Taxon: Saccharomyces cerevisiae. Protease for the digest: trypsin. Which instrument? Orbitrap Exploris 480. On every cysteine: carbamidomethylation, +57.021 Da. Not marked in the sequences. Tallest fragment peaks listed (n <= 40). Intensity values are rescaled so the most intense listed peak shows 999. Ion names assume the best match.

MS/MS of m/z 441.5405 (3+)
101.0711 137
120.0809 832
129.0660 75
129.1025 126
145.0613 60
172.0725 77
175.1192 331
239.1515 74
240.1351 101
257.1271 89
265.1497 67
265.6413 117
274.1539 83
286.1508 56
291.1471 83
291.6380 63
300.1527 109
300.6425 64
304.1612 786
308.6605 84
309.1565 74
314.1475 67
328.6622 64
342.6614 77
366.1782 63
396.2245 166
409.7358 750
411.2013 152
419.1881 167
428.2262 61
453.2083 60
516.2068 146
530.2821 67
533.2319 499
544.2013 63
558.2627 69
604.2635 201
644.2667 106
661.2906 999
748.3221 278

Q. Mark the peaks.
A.
175.1192: y1
304.1612: y2
419.1881: y3
533.2319: y4
604.2635: y5
661.2906: y6
748.3221: y7
428.2262: b4
286.1508: y2-H2O
516.2068: y4-NH3
644.2667: y6-NH3
239.1515: b2-H2O
240.1351: b2-NH3
120.0809: b2-H2O++
411.2013: b4-NH3
558.2627: b5-NH3
101.0711: a1
129.0660: internal GA
145.0613: internal SG
172.0725: internal GN

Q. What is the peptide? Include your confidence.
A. QKGNFSGANDER
Posterior probability: 99%
Runners-up: none in contention

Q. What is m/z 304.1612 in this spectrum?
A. The identity of the m/z 304.1612 peak is y2: the last 2 residues (ER), charge 1+.

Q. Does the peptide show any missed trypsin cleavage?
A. Missed after K2; count 1.

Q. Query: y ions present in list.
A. y1, y2, y3, y4, y5, y6 and y7.

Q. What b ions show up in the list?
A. b4.